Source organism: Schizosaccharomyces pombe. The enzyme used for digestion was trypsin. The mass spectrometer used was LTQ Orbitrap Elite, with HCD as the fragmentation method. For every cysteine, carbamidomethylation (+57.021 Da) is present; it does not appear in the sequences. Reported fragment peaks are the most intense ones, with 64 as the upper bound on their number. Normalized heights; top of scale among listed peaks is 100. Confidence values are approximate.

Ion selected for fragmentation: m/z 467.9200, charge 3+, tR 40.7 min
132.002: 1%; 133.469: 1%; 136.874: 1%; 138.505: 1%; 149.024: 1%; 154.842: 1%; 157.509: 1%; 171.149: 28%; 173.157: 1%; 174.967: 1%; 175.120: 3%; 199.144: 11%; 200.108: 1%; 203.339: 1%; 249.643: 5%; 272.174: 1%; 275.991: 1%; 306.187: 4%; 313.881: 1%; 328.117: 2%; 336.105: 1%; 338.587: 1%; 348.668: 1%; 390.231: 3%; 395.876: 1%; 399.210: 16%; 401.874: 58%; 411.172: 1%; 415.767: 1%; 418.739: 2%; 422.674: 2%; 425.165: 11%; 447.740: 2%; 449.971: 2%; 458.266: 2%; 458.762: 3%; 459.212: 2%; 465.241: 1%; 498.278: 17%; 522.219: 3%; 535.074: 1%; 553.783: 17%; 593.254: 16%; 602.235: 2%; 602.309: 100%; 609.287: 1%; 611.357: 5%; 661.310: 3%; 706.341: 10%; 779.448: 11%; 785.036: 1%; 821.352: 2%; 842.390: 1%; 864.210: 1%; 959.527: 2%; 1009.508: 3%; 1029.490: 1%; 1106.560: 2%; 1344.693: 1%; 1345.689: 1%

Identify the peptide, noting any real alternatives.
VVPPDDPAIVSHR
Match probability: 99%

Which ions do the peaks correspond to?
175.120 [y1], 399.210 [y3], 200.108 [y3 2+], 498.278 [y4], 249.643 [y4 2+], 611.357 [y5], 306.187 [y5 2+], 779.448 [y7], 390.231 [y7 2+], 447.740 [y8 2+], 1009.508 [y9], 1106.560 [y10], 553.783 [y10 2+], 602.309 [y11 2+], 401.874 [y11 3+], 199.144 [b2], 171.149 [a2], 328.117 [int PDD], 425.165 [int PPDD], 522.219 [int PPDDP], 593.254 [int PPDDPA], 609.287 [int PDDPAI]